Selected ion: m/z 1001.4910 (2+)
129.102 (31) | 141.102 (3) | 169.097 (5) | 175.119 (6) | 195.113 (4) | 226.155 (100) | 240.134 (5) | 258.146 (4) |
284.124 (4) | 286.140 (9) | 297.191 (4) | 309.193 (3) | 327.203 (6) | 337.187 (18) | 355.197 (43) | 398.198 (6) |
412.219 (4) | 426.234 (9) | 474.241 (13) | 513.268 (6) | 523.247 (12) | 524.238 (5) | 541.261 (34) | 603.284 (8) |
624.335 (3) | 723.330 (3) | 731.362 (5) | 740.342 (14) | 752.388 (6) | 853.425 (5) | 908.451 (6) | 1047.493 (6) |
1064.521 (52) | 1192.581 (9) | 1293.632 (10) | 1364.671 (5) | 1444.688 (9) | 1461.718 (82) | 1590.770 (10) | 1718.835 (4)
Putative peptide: DAPKEPATQPNLHENNAR [0.99]
Elemental formula: C83H132N28O30 | Calculated mass: 2000.9664 Da | Precursor mass error: +0.5 ppm | Intensity explained: 87% | Precursor neutral mass: 2000.967 Da
Peak annotations: 141.102 is int(AP-28); 169.097 is int(AP); 175.119 is y1; 226.155 is int(PK); 240.134 is int(KE-18); 258.146 is int(KE); 284.124 is b3; 297.191 is int(APK); 337.187 is int(PKE-18); 355.197 is int(PKE); 412.219 is b4; 426.234 is int(APKE); 474.241 is y4; 513.268 is a5; 523.247 is b5-18; 524.238 is b5-17; 541.261 is b5; 603.284 is y5; 624.335 is int(PKEPAT); 731.362 is y13^2; 740.342 is y6; 853.425 is y7; 908.451 is y16^2; 1047.493 is y9-17; 1064.521 is y9; 1192.581 is y10; 1293.632 is y11; 1364.671 is y12; 1444.688 is y13-17; 1461.718 is y13; 1590.770 is y14

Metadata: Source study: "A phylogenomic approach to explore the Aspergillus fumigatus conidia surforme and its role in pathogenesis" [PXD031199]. The protein sample was treated with trypsin for digestion. The instrument was Q Exactive HF.